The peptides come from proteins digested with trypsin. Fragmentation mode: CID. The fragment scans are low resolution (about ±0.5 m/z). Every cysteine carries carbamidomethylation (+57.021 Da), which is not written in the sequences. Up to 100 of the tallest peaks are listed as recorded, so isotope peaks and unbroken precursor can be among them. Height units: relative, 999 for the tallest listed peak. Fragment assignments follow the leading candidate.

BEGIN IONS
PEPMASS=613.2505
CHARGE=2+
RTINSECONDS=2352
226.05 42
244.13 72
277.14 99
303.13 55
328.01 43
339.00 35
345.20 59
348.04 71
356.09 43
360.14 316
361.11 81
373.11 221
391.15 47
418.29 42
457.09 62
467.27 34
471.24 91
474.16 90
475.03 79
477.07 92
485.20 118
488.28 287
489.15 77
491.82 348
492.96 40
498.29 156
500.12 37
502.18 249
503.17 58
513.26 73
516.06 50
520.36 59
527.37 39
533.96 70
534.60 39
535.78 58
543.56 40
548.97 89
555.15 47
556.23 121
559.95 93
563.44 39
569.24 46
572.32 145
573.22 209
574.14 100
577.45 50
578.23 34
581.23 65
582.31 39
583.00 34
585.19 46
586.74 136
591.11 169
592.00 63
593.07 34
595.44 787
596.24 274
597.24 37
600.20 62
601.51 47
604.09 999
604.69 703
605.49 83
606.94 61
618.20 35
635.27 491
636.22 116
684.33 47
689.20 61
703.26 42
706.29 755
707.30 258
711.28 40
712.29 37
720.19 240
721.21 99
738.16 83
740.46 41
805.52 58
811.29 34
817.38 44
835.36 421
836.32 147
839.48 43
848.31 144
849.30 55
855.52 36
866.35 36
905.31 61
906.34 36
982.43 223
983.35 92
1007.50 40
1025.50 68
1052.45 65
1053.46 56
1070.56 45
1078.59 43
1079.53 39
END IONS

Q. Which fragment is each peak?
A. {"303.13": "y2", "360.14": "y3", "488.28": "y4", "635.27": "y5", "706.29": "y6", "835.36": "y7", "982.43": "y8", "491.82": "y8++", "548.97": "y9++", "244.13": "b2", "391.15": "b3", "591.11": "b5", "738.16": "b6", "866.35": "b7", "1070.56": "b9", "471.24": "y4-NH3", "618.20": "y5-NH3", "817.38": "y7-H2O", "226.05": "b2-H2O", "373.11": "b3-H2O", "502.18": "b4-H2O", "573.22": "b5-H2O", "720.19": "b6-H2O", "848.31": "b7-H2O", "905.31": "b8-H2O", "1052.45": "b9-H2O", "604.09": "precursor-H2O++", "361.11": "y3 isotope", "489.15": "y4 isotope", "574.14": "b5-H2O isotope", "592.00": "b5 isotope", "636.22": "y5 isotope", "707.30": "y6 isotope", "836.32": "y7 isotope", "983.35": "y8 isotope"}

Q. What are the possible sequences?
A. ENFEAM[+15.9949]QGFH
Certainty: 99%

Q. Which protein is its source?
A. Lactaldehyde dehydrogenase (aldA, P25553), residues 440 to 449.

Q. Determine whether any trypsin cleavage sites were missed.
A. None.